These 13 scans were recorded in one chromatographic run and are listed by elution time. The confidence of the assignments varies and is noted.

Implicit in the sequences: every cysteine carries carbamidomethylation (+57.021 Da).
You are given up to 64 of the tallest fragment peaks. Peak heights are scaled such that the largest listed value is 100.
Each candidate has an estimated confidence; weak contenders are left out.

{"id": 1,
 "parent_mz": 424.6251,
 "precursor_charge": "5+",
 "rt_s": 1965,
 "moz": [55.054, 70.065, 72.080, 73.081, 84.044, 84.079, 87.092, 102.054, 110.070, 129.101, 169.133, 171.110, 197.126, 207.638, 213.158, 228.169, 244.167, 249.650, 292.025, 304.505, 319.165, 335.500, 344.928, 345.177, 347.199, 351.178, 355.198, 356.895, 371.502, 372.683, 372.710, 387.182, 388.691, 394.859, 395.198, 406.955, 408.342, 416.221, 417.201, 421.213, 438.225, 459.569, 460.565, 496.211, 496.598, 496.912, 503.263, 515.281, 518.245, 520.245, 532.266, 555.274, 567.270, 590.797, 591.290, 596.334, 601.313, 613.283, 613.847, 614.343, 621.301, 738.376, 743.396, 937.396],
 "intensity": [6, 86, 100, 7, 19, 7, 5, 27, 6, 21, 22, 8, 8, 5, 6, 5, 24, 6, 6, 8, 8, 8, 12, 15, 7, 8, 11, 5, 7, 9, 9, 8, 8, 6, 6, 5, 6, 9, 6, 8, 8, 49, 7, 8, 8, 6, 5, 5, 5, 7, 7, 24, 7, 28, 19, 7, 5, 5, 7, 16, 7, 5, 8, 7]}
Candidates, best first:
- VKVSEAQPVAAYHHVEEPK picked at isotope +1 (confidence 0.70)
- VKVSEAQ[Deamidated]PVAAYHHVEEPK (confidence 0.25)
A deamidated peptide is hard to tell from a heavier isotope of the unmodified one.
Protein: Dehydrin ERD10 (L484_011671, W9RF95)
Protein positions: 68-86
Matched peaks under the best match:
mz,ion
70.07,immonium P
72.08,immonium V
84.04,immonium E-18
84.08,immonium K-17
102.05,immonium E
110.07,immonium H
129.10,y1-18
169.13,internal PV-28
197.13,internal PV
207.64,b4^2
228.17,b2
244.17,y2
355.20,y3-18
438.23,y7^2
459.57,y12^3
555.27,y9^2
590.80,y10^2
596.33,b6-18
601.31,y5
614.34,b6
738.38,y6

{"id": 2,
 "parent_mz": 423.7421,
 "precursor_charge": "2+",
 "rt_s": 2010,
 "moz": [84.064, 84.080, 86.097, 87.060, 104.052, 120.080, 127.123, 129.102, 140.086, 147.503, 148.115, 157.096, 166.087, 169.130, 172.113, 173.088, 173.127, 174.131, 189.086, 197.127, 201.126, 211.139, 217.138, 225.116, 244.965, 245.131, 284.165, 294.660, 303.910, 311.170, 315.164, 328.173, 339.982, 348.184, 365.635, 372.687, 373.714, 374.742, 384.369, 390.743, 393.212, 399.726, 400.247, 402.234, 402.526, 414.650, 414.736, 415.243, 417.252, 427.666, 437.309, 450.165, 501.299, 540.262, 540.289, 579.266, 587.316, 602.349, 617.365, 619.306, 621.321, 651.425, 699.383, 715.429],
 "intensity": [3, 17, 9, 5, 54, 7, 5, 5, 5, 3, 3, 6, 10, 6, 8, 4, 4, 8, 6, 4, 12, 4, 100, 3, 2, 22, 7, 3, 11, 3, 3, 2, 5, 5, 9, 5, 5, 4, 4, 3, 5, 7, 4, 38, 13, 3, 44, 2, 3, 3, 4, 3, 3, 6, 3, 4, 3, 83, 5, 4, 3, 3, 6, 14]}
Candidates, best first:
- MLTVPSAK (confidence 0.95)
Share of listed intensity explained: 61%
Cleavages seen: 4 of 7
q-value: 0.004
Protein: 40S ribosomal protein S12 (L484_013506, W9R0I8)
Protein positions: 86-93
Matched peaks:
mz,ion
84.08,immonium K-17
86.10,immonium L/I
104.05,immonium M
129.10,y1-18
197.13,internal VP
217.14,a2
245.13,b2
402.23,y4
414.74,parent-18^2
501.30,y5
602.35,y6
715.43,y7

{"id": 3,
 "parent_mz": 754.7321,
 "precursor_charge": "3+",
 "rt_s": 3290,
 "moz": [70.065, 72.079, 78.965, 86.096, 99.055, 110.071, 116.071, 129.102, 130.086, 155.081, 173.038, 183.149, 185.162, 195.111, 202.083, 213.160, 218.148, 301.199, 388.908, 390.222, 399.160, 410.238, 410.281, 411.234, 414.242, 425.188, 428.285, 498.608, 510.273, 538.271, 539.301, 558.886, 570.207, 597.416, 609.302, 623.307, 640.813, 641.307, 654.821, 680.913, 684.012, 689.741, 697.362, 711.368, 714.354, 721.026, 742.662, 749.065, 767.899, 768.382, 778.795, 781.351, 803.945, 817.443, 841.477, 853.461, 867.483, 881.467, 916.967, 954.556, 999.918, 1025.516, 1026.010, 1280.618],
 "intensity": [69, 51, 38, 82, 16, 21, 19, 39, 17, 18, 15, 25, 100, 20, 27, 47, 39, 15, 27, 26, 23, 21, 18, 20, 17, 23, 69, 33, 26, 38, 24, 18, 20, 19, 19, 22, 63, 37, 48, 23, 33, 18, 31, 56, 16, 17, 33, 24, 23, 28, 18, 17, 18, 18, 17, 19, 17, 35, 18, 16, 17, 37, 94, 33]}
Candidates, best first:
- LVSNSQVILPNS[Formyl]ENTVGGHLR (confidence 0.35)
Matched peaks:
mz,ion
70.07,immonium P
72.08,immonium V
86.10,immonium L/I
110.07,immonium H
185.16,a2
213.16,b2
414.24,b4
539.30,y5
654.82,y12^2
684.01,y19^3
711.37,y13^2
749.07,parent-17^3
767.90,y14^2
817.44,y15^2
841.48,b8
853.46,y8
881.47,y16^2
954.56,b9
1025.52,y19^2

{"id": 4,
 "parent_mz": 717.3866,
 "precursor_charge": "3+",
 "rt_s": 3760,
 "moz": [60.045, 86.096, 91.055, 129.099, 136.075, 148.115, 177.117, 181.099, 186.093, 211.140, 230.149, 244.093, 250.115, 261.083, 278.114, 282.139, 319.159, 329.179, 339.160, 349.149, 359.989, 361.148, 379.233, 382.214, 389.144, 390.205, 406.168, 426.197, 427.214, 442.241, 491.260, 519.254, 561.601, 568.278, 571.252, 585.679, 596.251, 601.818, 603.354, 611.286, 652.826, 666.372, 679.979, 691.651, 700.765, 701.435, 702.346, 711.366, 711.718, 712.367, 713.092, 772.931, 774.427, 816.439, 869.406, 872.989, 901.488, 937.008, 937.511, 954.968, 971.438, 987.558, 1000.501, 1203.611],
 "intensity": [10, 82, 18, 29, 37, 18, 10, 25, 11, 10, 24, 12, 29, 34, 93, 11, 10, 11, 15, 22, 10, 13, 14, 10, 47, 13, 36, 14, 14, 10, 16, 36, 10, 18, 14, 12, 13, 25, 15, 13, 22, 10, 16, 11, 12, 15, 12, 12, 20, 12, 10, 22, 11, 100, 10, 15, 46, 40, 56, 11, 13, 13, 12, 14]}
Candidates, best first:
- YNAGISVTK[Methyl]PDSSASIILGDK (confidence 0.20)
- YNAGISVTKPD[Methyl]SSASIILGDK (confidence 0.15)
Positional isomers that this scan does not fully resolve.
Matched peaks under the best match:
mz,ion
60.05,immonium S
86.10,immonium L/I
136.08,immonium Y
250.12,a2
261.08,b2-17
278.11,b2
319.16,y3
329.18,internal AGIS
349.15,b3
389.14,b4-17
406.17,b4
491.26,a5
519.25,b5
601.82,y12^2
711.37,parent-18^3
711.72,parent-17^3
772.93,y15^2
816.44,y16^2
872.99,y17^2
901.49,y18^2
937.01,y19^2
937.51,y19^2 isotope

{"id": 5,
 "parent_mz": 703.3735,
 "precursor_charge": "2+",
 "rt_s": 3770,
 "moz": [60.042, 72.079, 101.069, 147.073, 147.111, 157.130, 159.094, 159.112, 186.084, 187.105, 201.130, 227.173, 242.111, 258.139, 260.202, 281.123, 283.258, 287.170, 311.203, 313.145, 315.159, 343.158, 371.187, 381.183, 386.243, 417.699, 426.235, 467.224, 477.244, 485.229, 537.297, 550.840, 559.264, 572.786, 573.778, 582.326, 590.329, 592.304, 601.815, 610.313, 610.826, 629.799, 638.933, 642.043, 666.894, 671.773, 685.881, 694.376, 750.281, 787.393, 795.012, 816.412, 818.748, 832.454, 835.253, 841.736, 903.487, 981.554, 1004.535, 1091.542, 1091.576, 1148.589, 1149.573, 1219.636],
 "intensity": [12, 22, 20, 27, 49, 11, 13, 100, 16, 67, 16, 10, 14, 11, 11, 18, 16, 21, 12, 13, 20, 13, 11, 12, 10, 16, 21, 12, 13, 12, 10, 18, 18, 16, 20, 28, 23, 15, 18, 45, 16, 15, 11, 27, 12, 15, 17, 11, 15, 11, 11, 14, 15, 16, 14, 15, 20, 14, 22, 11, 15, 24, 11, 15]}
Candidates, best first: not identified

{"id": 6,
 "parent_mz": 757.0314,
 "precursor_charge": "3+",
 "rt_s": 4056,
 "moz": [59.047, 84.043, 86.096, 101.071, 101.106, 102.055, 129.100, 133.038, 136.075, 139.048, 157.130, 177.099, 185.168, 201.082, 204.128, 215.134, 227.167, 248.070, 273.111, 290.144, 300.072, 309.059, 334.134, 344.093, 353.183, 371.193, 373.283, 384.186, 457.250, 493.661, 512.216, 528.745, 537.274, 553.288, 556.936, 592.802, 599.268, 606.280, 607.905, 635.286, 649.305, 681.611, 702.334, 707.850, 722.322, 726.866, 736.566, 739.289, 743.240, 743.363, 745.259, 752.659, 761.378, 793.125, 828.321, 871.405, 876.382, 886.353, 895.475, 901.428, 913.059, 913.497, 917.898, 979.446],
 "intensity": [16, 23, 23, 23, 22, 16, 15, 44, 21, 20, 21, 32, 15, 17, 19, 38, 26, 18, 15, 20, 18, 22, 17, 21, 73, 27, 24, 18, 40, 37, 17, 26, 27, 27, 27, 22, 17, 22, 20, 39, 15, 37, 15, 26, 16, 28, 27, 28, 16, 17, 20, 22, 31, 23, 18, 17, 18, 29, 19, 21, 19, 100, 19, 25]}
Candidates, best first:
- ELQLNYYANSCPNAEEIIK (confidence 0.60)
Matched peaks:
mz,ion
84.04,immonium E-18
86.10,immonium L/I
101.07,immonium Q
101.11,immonium K
102.06,a1
136.08,immonium Y
353.18,b3-18
371.19,b3
373.28,y3
457.25,y8^2
512.22,internal NYYA
528.75,y9-17^2
537.27,y9^2
743.36,b6-18
761.38,b6
895.48,y8-18
913.50,y8

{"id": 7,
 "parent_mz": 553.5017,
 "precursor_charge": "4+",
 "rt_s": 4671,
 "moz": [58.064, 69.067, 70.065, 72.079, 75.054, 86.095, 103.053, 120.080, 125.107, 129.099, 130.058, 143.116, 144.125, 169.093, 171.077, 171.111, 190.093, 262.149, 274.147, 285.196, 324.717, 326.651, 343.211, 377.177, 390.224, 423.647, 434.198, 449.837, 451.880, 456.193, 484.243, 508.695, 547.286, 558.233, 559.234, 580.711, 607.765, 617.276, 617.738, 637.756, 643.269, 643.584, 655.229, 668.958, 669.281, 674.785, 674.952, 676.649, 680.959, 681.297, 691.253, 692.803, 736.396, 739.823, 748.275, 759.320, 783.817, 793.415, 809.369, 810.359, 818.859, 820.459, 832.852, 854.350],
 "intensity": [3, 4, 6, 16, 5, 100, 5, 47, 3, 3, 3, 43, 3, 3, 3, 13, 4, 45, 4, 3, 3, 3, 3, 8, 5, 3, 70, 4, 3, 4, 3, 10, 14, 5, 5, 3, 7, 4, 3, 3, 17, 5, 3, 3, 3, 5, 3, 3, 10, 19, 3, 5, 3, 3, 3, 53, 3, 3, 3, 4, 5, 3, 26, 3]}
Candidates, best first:
- GILGYTEEDVVSTDFIGDSR and a potassium ion in place of a proton (+37.956 Da), position not fixed by the fragments (confidence 0.40)
Matched peaks:
mz,ion
72.08,immonium V
86.10,immonium L/I
120.08,immonium F
143.12,a2
171.11,b2
262.15,y2
274.15,y5^2
377.18,y3
434.20,y4
547.29,y5
674.79,y12^2
809.37,y7
854.35,y15^2

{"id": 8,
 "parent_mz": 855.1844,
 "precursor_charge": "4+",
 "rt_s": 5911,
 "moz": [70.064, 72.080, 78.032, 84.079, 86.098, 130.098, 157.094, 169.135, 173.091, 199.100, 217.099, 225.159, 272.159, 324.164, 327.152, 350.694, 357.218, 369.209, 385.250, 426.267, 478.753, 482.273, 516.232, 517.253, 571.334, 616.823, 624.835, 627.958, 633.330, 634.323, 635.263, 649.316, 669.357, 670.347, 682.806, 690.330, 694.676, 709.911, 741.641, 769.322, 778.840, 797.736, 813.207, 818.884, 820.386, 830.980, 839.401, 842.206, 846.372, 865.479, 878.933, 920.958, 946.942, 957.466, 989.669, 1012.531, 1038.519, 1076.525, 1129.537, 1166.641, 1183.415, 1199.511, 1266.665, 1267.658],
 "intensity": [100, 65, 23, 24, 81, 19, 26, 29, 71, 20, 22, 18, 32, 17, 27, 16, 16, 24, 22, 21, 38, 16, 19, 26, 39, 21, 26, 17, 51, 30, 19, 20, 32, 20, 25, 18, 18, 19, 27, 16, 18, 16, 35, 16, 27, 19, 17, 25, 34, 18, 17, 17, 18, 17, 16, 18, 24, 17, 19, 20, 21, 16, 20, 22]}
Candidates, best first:
- TAVAVGVDGIFMEVHDDPLNAPVDGPTQWPLR picked at isotope +1 (confidence 0.60)
Matched peaks:
mz,ion
70.06,immonium P
72.08,immonium V
86.10,immonium L/I
173.09,b2
272.16,b3
385.25,y3
571.33,y4
633.33,y11^2
865.48,b10-18
1012.53,b11-18
1076.53,b21^2

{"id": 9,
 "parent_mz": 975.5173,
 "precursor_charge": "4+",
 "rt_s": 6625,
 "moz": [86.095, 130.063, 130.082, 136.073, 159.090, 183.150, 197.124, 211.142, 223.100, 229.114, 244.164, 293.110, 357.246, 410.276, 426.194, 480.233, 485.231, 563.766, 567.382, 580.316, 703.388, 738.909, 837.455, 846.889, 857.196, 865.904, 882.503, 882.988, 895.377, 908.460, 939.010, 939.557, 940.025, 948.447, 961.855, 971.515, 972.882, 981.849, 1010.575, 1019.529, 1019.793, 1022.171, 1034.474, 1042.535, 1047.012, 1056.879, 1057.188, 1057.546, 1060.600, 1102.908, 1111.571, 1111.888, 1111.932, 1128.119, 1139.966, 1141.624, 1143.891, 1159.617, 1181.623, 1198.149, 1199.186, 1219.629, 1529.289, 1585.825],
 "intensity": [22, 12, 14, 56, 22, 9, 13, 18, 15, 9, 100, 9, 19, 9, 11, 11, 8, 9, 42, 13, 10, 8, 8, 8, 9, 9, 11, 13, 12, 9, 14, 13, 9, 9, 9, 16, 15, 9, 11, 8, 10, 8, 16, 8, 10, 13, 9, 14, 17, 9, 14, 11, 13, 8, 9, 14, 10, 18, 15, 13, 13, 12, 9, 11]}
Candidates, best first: unassigned

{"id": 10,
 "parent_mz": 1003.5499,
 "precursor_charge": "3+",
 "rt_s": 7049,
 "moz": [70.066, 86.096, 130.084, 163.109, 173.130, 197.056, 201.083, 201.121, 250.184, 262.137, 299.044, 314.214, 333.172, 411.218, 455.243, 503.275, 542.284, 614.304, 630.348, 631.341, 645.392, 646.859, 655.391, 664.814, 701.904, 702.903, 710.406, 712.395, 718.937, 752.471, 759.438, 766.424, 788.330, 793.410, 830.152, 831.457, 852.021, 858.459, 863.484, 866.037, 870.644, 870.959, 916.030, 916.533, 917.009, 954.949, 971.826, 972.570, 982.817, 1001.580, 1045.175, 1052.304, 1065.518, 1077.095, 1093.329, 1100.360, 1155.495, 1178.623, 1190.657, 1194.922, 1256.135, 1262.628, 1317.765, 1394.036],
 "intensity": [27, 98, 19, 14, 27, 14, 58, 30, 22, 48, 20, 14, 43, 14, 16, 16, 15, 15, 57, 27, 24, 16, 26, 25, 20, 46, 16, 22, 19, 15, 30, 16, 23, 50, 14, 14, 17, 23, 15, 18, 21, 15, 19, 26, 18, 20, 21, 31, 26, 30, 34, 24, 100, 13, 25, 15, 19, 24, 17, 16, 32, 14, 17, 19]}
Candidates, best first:
- SLLDPLAK[Methyl]PQLVDLLAELGSQYPSIADK (confidence 0.20)
- SLLDPLAKPQLVD[Methyl]LLAELGSQYPSIADK (confidence 0.10)
- SLLD[Methyl]PLAKPQLVDLLAELGSQYPSIADK (confidence 0.10)
Positional isomers that this scan does not fully resolve.
Matched peaks under the best match:
mz,ion
70.07,immonium P
86.10,immonium L/I
130.08,y1-17
173.13,a2
201.12,b2
262.14,y2
333.17,y3
411.22,b4-18
630.35,y6
645.39,b12^2
702.90,b13^2
710.41,b7
759.44,b14^2
793.41,y7
916.03,b17^2
916.53,b17^2 isotope
972.57,b18^2
1065.52,y10
1178.62,y11

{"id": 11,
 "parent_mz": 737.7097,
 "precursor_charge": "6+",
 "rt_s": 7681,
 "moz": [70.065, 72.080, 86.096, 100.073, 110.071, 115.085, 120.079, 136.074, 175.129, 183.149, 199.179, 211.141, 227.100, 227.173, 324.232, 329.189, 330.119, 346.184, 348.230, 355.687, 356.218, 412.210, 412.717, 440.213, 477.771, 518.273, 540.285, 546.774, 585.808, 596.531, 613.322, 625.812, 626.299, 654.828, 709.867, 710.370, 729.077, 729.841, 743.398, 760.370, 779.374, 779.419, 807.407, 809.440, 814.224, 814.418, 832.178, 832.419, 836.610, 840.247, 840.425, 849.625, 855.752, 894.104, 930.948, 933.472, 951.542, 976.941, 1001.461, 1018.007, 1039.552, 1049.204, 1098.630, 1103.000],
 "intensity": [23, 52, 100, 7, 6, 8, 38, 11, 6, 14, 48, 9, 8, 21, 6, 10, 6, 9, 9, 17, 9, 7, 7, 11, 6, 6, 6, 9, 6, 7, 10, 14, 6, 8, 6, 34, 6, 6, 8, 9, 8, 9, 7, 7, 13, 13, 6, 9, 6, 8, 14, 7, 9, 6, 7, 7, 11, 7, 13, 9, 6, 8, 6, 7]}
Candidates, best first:
- LLEPIKEQFPIISYADFYQLAGVVAVEVTGGPEVPFHPGR with a calcium ion in place of two protons (+37.947 Da) (unlocalised) (confidence 0.40)
Matched peaks:
mz,ion
70.07,immonium P
72.08,immonium V
86.10,immonium L/I
110.07,immonium H
120.08,immonium F
136.07,immonium Y
183.15,internal PI-28
199.18,a2
211.14,internal PI
227.10,internal EP
227.17,b2
329.19,y3
355.69,y6^2
356.22,b3
518.27,y9^2
546.77,y10^2
613.32,y5
625.81,y12^2
710.37,y6
809.44,y7
951.54,b8
1098.63,b9

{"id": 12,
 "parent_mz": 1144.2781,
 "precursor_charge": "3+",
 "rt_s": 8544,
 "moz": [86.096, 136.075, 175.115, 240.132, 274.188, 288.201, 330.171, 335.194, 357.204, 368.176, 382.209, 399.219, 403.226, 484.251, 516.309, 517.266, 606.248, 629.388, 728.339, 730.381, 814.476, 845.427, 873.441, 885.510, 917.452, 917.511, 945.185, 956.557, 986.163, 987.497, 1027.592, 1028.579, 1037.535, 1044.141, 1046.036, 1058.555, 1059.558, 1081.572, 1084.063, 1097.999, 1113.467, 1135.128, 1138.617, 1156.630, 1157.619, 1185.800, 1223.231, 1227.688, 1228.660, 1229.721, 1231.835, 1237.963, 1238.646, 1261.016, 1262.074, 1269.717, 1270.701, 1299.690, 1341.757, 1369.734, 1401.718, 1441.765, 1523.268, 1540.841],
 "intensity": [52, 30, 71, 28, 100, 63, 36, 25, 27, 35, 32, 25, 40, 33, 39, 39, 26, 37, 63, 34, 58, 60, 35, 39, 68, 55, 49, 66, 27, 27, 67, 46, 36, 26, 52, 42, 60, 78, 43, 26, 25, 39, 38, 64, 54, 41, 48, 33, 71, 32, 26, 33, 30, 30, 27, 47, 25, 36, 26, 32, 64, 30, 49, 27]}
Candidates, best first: no reliable match

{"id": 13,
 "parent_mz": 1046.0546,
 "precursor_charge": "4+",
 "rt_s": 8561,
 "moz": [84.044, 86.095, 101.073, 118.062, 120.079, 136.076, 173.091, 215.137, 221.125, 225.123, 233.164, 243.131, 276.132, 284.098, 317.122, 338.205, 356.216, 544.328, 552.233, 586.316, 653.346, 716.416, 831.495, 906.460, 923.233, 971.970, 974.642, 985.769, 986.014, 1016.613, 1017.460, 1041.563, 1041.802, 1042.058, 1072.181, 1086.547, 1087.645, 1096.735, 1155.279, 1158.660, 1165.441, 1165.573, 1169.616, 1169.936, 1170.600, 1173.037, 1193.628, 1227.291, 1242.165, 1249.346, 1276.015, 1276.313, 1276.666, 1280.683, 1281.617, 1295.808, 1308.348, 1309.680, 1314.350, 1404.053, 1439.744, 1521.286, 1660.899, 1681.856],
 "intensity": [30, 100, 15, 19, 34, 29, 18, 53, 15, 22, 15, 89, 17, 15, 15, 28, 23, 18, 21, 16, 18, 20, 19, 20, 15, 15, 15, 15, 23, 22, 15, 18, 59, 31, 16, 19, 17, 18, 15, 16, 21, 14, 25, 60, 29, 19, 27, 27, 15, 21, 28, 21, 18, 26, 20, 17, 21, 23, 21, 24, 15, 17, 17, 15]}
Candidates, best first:
- ELLFTAPGALQYLSGVILFEETLYQSTAAGKPFVEVLK plus a potassium ion in place of a proton (+37.956 Da), site not determined (confidence 0.40)
Matched peaks:
mz,ion
84.04,immonium E-18
86.10,immonium L/I
120.08,immonium F
136.08,immonium Y
173.09,internal TA
215.14,a2
225.12,b2-18
243.13,b2
338.21,b3-18
356.22,b3
544.33,y10^2
586.32,b5-18
831.50,y7
1016.61,y9
1041.56,parent-18^4
1041.80,parent-17^4
1042.06,parent-17^4 isotope
1087.65,y10
1169.62,y32^3
1660.90,b16

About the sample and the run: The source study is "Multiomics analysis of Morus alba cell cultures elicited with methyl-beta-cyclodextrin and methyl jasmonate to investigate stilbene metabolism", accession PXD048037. The sample was obtained from Morus alba. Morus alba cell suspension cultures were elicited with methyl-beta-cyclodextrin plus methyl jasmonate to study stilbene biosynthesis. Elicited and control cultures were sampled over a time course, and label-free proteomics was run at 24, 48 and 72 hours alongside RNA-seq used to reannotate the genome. Conditions of this sample: material: suspension culture cells; extract: total protein, phenol extraction, tryptic digest; treatment: control (unelicited); time: 72 h. Protease for the digest: trypsin. How were the spectra acquired? On 6550 iFunnel Q-TOF LC/MS, using CID.